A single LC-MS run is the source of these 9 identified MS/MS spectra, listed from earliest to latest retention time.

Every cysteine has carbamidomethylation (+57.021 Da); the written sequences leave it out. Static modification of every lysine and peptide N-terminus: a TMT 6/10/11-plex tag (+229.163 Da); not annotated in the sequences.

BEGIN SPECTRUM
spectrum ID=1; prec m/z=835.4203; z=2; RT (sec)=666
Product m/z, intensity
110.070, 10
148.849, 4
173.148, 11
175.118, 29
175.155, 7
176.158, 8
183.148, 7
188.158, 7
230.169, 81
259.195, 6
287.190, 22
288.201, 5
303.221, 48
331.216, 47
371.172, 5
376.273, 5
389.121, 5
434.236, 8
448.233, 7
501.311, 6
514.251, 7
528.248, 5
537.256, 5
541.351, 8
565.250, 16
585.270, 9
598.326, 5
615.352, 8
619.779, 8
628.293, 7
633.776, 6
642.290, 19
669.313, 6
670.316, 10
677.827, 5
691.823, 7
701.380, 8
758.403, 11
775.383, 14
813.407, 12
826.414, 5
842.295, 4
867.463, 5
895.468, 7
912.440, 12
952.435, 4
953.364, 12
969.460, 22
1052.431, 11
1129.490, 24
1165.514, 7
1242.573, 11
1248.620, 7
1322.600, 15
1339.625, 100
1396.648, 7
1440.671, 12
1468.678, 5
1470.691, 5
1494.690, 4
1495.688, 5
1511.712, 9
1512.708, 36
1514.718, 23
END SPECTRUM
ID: TPLCGHCNNVIR
Confidence: confident
Next best: -
Calculated mass: 1668.8391 Da; Precursor mass error: -7.8 ppm
Peak identities:
- imm(H), 110.070
- y1, 175.118
- tag ion, 230.169
- y2, 288.201
- a1, 303.221
- b1, 331.216
- PLC internal, 371.172
- CNN internal, 389.121
- b6^2+, 448.233
- y4, 501.311
- b7^2+, 528.248
- b3, 541.351
- y9^2+, 565.250
- b8^2+, 585.270
- y5-17, 598.326
- y5, 615.352
- b9-17^2+, 633.776
- b9^2+, 642.290
- y11^2+, 670.316
- b10^2+, 691.823
- b4, 701.380
- b5, 758.403
- y6, 775.383
- precursor-18^2+, 826.414
- y7, 912.440
- y8-17, 952.435
- y8, 969.460
- y9, 1129.490
- y10, 1242.573
- y11-17, 1322.600
- y11, 1339.625

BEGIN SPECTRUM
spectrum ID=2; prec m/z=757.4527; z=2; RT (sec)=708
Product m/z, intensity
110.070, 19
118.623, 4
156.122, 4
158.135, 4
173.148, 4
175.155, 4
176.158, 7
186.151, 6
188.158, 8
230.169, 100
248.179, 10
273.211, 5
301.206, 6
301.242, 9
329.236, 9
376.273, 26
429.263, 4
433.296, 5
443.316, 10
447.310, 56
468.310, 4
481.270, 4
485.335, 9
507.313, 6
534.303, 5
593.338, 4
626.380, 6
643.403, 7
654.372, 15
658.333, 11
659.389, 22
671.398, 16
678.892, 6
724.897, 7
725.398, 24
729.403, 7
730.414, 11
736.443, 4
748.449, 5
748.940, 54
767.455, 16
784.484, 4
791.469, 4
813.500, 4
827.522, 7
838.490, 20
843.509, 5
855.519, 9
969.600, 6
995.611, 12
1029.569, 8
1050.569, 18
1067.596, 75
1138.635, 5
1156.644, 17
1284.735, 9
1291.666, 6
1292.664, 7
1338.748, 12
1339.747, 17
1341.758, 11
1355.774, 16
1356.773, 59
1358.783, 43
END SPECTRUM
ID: VRGELAPDAK
Confidence: confident
Next best: -
Calculated mass: 1512.9030 Da; Precursor mass error: -8.0 ppm
Peak identities:
- tag ion, 230.169
- a1, 301.242
- b1, 329.236
- y1, 376.273
- y2, 447.310
- b2-17, 468.310
- b2, 485.335
- b8^2+, 534.303
- y9^2+, 593.338
- a4, 643.403
- b4-17, 654.372
- y4, 659.389
- b4, 671.398
- precursor-18^2+, 748.449
- precursor-17^2+, 748.940
- b5-17, 767.455
- b5, 784.484
- a6, 827.522
- b6-17, 838.490
- y6, 843.509
- b6, 855.519
- y8, 1029.569
- b8-17, 1050.569
- b8, 1067.596
- b9, 1138.635

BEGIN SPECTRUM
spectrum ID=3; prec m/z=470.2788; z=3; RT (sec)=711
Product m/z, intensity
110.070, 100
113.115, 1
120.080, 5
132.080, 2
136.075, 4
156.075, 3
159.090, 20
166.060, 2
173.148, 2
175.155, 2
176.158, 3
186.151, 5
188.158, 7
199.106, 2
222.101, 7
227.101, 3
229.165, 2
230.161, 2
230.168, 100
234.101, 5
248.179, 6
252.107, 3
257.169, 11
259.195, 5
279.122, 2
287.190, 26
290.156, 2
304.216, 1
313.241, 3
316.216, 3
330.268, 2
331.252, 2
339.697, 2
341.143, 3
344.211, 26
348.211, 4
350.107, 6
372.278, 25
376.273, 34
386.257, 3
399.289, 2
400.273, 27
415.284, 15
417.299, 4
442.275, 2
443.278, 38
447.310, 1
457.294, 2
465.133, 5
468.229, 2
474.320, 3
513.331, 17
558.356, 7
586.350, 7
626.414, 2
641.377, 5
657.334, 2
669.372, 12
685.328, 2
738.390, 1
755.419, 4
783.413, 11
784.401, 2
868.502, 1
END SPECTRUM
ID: NVPENLHK
Confidence: confident
Next best: -
Calculated mass: 1407.8240 Da; Precursor mass error: -6.7 ppm
Peak identities:
- imm(H), 110.070
- PE-28 internal, 199.106
- PE internal, 227.101
- tag ion, 230.168
- y2^2+, 257.169
- a1, 316.216
- PEN internal, 341.143
- b1, 344.211
- y1, 376.273
- a2, 415.284
- b2, 443.278
- y2, 513.331
- y3, 626.414
- a4, 641.377
- b4, 669.372
- a5, 755.419
- b5, 783.413

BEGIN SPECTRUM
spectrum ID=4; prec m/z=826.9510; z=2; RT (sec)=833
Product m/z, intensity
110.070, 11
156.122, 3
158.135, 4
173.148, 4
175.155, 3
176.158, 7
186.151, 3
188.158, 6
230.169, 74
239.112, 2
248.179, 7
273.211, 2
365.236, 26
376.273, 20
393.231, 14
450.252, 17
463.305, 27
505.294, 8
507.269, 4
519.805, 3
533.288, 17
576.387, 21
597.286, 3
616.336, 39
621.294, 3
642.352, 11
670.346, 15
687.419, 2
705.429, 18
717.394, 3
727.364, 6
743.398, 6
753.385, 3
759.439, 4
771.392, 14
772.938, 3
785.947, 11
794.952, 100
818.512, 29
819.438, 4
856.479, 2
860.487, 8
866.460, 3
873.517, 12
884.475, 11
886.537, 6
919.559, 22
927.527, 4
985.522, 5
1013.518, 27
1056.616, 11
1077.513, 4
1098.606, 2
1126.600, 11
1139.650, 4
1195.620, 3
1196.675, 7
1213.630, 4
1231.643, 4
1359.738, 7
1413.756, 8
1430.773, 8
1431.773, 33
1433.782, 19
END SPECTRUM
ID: YGM[+15.9949]HTLEISK
Confidence: confident
Next best: -
Calculated mass: 1651.9009 Da; Precursor mass error: -8.1 ppm
Peak identities:
- imm(H), 110.070
- tag ion, 230.169
- a1, 365.236
- y1, 376.273
- b1, 393.231
- b2, 450.252
- y2, 463.305
- y7-18^2+, 519.805
- b3-64, 533.288
- y3, 576.387
- b3, 597.286
- b4-64, 670.346
- y4-18, 687.419
- y4, 705.429
- b5-64, 771.392
- precursor-64^2+, 794.952
- y5, 818.512
- b6-64, 884.475
- y6, 919.559
- b7-64, 1013.518
- y7, 1056.616
- b7, 1077.513
- b8-64, 1126.600
- y8-64, 1139.650
- y9-64, 1196.675
- b9-64, 1213.630

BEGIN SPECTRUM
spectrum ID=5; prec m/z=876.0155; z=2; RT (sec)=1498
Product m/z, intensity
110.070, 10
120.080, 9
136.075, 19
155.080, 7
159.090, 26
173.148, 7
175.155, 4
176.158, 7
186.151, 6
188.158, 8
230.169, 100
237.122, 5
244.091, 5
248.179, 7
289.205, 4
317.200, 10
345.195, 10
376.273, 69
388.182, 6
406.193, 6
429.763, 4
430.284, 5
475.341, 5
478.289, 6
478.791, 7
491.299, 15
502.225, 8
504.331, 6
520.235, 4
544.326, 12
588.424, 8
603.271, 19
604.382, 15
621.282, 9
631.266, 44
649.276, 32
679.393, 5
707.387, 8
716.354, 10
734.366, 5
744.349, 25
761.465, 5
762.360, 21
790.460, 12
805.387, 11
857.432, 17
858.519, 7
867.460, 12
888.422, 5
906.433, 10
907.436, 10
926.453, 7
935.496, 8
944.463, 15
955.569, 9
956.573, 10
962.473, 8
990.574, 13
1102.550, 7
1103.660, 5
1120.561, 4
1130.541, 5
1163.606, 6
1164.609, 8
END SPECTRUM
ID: SLNYIDLDLVK
Confidence: confident
Next best: -
Calculated mass: 1750.0282 Da; Precursor mass error: -6.7 ppm
Peak identities:
- imm(Y), 136.075
- tag ion, 230.169
- a1, 289.205
- b1, 317.200
- y1, 376.273
- b2, 430.284
- y2, 475.341
- b3, 544.326
- y3, 588.424
- a4, 679.393
- b4, 707.387
- b6, 935.496
- b8, 1163.606
- b8 isotope, 1164.609

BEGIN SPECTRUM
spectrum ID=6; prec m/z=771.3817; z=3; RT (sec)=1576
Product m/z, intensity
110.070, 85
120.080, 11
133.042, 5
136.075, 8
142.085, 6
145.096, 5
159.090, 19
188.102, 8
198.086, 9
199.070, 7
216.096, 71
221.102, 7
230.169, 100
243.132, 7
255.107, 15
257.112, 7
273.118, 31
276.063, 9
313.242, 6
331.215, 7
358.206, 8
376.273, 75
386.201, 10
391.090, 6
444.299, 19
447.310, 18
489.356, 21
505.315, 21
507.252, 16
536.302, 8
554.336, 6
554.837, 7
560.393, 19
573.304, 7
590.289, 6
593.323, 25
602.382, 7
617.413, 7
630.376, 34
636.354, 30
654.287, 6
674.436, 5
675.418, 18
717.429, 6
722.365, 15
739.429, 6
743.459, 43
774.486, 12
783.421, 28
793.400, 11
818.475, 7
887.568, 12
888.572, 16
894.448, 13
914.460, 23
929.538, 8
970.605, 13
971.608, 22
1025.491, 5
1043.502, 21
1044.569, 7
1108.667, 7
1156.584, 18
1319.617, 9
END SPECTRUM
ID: TLWLWDCDVTAEGCK
Confidence: confident
Next best: -
Calculated mass: 2311.1383 Da; Precursor mass error: -6.5 ppm
Peak identities:
- imm(C(cam)), 133.042
- imm(W), 159.090
- tag ion, 230.169
- b1, 331.215
- y1, 376.273
- DCD internal, 391.090
- b2, 444.299
- y2, 536.302
- y3, 593.323
- a3, 602.382
- b3, 630.376
- y4, 722.365
- b4, 743.459
- y5, 793.400
- y6, 894.448
- b5, 929.538
- b6, 1044.569
- b8, 1319.617

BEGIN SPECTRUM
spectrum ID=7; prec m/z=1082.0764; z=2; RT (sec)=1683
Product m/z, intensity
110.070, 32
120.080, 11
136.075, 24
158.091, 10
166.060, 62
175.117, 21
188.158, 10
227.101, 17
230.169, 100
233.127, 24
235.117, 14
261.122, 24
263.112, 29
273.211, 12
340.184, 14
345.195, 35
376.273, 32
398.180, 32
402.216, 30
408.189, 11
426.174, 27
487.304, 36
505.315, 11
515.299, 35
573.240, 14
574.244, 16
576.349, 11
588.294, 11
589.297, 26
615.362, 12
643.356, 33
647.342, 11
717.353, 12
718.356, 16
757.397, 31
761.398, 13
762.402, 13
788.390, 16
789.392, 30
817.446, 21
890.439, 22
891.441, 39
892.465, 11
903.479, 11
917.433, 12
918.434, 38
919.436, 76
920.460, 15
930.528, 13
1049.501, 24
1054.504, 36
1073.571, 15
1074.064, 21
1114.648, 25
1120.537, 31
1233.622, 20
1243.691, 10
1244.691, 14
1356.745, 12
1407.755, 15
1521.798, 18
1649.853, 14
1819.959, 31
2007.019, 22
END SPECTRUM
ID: DGLQNYEALLGLTNLSGR
Confidence: confident
Next best: -
Calculated mass: 2162.1534 Da; Precursor mass error: -7.0 ppm
Peak identities:
- imm(Y), 136.075
- y1-17, 158.091
- y1, 175.117
- tag ion, 230.169
- b1, 345.195
- b2, 402.216
- a3, 487.304
- b3, 515.299
- a4, 615.362
- b4, 643.356
- y6, 647.342
- b5, 757.397
- y8, 817.446
- a6, 892.465
- b6, 920.460
- y9, 930.528
- b7, 1049.501
- precursor-17^2+, 1073.571
- precursor-17^2+ isotope, 1074.064
- y11, 1114.648
- b8, 1120.537
- b9, 1233.622
- y12, 1243.691
- y12 isotope, 1244.691

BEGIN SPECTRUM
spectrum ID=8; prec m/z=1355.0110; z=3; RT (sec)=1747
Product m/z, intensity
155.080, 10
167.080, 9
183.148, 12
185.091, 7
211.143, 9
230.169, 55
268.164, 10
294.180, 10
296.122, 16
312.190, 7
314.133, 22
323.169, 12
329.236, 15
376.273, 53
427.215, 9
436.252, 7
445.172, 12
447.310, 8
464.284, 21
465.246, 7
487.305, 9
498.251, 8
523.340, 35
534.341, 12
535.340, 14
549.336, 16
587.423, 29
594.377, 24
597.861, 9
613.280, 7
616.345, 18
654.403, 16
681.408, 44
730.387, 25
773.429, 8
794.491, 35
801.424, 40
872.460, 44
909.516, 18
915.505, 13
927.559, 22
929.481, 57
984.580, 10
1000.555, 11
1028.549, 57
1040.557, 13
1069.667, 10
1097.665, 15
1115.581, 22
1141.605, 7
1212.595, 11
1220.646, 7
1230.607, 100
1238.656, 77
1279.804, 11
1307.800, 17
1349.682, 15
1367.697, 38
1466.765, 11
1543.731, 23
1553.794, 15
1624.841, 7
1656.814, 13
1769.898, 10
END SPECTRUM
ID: VSAENAAGVSDPSEILGPLTADDASVEPTMDLSAFK
Confidence: confident
Next best: -
Calculated mass: 4062.0397 Da; Precursor mass error: -7.0 ppm
Peak identities:
- GP internal, 155.080
- PS-18 internal, 167.080
- PL-28 internal, 183.148
- PS internal, 185.091
- PL internal, 211.143
- tag ion, 230.169
- LGP internal, 268.164
- PLT-18 internal, 294.180
- PSE-18 internal, 296.122
- PLT internal, 312.190
- PSE internal, 314.133
- b1, 329.236
- y1, 376.273
- PSEI internal, 427.215
- PTMD internal, 445.172
- b3, 487.305
- PLTAD internal, 498.251
- y2, 523.340
- y3, 594.377
- PLTADD internal, 613.280
- b4, 616.345
- y4, 681.408
- b5, 730.387
- a6, 773.429
- y5, 794.491
- b6, 801.424
- b7, 872.460
- y6, 909.516
- b8, 929.481
- a9, 1000.555
- b9, 1028.549
- y7, 1040.557
- b10, 1115.581
- y8, 1141.605
- b11-18, 1212.595
- y9-18, 1220.646
- b11, 1230.607
- y9, 1238.656
- y10-18, 1349.682
- y10, 1367.697
- y11, 1466.765
- b14, 1543.731
- y12, 1553.794
- y13, 1624.841
- b15, 1656.814
- b16, 1769.898

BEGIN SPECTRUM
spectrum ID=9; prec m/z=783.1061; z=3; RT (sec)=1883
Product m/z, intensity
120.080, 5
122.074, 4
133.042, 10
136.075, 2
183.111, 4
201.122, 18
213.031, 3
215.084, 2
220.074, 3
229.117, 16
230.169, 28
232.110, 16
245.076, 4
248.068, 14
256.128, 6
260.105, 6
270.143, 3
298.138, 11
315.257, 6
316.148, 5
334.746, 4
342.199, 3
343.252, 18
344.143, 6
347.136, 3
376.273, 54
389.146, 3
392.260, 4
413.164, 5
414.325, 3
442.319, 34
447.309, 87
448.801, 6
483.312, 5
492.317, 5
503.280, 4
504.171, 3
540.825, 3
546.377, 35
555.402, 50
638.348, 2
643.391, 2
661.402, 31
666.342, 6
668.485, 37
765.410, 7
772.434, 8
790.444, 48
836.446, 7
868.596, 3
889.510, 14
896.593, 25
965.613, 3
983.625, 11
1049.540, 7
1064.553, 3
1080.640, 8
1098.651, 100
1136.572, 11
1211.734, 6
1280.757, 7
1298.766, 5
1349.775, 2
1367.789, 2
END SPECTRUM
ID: LVLLDLSDISCVEDVAK
Confidence: confident
Next best: -
Calculated mass: 2346.3122 Da; Precursor mass error: -6.7 ppm
Peak identities:
- imm(C(cam)), 133.042
- LS-18 internal, 183.111
- LS internal, 201.122
- SC-28 internal, 220.074
- LD internal, 229.117
- tag ion, 230.169
- CV-28 internal, 232.110
- ED internal, 245.076
- SC internal, 248.068
- CV internal, 260.105
- DLS-18 internal, 298.138
- a1, 315.257
- DLS internal, 316.148
- LLD internal, 342.199
- b1, 343.252
- VED internal, 344.143
- SCV internal, 347.136
- y1, 376.273
- CVE internal, 389.146
- a2, 414.325
- b2, 442.319
- y2, 447.309
- CVED internal, 504.171
- y3, 546.377
- b3, 555.402
- y4-18, 643.391
- y4, 661.402
- b4, 668.485
- y5-18, 772.434
- y5, 790.444
- a6, 868.596
- y6, 889.510
- b6, 896.593
- b7-18, 965.613
- b7, 983.625
- y7, 1049.540
- b8-18, 1080.640
- b8, 1098.651
- y8, 1136.572
- b9, 1211.734
- b10-18, 1280.757
- b10, 1298.766

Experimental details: They suggest casein labelled with tandem mass tags (TMT) and measured in four runs, possibly as a method or standard test. Digestion enzyme: trypsin. Precursor fragmentation: HCD.